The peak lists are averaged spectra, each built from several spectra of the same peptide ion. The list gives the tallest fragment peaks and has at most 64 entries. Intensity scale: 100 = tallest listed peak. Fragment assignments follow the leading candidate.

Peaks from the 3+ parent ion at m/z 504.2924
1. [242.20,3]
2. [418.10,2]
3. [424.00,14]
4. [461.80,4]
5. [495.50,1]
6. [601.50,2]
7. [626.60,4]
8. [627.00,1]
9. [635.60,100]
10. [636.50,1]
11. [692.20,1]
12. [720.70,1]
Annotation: 242.20 b3+, 424.00 y11+++, 461.80 y12+++, 601.50 b12++, 626.60 y11-H2O++, 635.60 y11++
Candidate peptides:
1) AGIPTSLHTLLPYK - 90%
Mods: none | Monoisotopic mass: 1509.8555 Da | Explained intensity: 94% | Bonds covered: 3 of 13 | Organism: Schizosaccharomyces pombe | Residues whose order the peaks leave open: A1-G2, P4-P12, Y13-K14

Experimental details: Species: Schizosaccharomyces pombe. Peptides were fragmented with CID. Expect fragment mass errors of up to 0.5 m/z.